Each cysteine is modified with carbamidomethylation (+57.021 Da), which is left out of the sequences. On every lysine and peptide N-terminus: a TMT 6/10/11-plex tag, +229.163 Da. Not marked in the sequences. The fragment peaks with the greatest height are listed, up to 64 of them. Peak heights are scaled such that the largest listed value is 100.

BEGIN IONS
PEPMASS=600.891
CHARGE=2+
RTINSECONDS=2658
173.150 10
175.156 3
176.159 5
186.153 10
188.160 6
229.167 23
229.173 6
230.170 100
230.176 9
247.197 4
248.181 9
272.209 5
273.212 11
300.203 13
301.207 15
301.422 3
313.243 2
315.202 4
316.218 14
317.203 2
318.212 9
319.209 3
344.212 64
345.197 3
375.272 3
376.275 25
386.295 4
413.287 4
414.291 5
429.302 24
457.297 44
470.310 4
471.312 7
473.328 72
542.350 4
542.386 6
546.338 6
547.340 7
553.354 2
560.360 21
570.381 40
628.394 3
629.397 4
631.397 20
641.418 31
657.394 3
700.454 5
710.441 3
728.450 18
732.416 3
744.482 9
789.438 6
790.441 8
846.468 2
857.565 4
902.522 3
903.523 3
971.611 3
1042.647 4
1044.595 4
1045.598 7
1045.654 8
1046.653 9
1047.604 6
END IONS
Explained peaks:
230.170: intact tag
316.218: a1
344.212: b1
376.275: y1
429.302: a2
457.297: b2
473.328: y2
542.350: y3-H2O
542.386: a3
553.354: b3-NH3
560.360: y3
570.381: b3
631.397: y4
641.418: b4
700.454: a5
710.441: b5-H2O
728.450: b5
744.482: y5
857.565: y6
Suggested sequence: NLLASPK
ID confidence: 0.99
Modified residues: only the fixed ones; Formula: C49[13C]8H99N11[15N]2O14; Share of listed intensity explained: 65%; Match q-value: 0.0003; From protein: Ciliary rootlet coiled-coil protein 2 (Crocc2, F6XLV1); Residues: 1339-1345; Protein's organism: Mus musculus; Observed mass: 1199.767 Da

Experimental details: Sample from Mus musculus. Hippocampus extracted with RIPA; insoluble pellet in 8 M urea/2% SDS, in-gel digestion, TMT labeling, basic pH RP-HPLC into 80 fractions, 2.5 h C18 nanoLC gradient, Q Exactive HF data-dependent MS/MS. Sample details: run type: fraction series; material: hippocampus; time: 12 months of age; extract: RIPA-insoluble fraction (8 M urea, 2% SDS); tmt mix: wild type and N40K transgenic; fraction: 29. Digestion enzyme: trypsin. Peptides were fragmented with HCD and the spectra were recorded on Q Exactive HF.